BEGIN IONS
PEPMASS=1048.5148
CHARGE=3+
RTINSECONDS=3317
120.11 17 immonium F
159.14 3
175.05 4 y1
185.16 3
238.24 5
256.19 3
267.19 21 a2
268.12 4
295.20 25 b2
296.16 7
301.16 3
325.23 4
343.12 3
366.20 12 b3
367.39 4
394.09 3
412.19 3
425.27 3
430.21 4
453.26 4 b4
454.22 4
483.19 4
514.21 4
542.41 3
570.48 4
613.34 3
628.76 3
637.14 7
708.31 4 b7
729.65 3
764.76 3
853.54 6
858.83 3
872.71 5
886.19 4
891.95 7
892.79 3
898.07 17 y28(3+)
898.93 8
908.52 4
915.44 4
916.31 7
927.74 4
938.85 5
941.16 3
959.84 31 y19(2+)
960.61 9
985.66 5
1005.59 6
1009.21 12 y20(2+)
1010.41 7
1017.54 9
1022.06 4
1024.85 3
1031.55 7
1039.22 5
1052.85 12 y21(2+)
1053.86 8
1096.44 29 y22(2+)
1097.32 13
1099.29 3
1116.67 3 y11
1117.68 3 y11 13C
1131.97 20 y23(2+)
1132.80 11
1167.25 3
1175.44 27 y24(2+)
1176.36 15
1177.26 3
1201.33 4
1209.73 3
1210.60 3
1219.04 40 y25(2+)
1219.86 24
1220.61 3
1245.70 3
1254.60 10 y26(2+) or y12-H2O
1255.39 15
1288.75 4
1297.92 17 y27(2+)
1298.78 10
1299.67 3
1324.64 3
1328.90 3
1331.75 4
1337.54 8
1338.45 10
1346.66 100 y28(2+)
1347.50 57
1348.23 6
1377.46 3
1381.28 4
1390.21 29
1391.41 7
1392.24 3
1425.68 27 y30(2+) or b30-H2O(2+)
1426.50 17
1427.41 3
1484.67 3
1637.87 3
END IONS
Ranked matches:
- FFASPSASSASSVSSTNAGQRPLSAGSSLQTR	firm
Elemental formula: C131H211N41O49
Calculated mass: 3142.5279 Da
Precursor error: -1.7 ppm
Cleavages seen: 13 of 31
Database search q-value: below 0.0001

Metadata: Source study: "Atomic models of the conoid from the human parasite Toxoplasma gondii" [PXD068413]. Sample source (organism): Toxoplasma gondii. Protease for the digest: trypsin. Instrument | Orbitrap Eclipse. Fragments were measured at unit resolution, so match them within 0.5 m/z.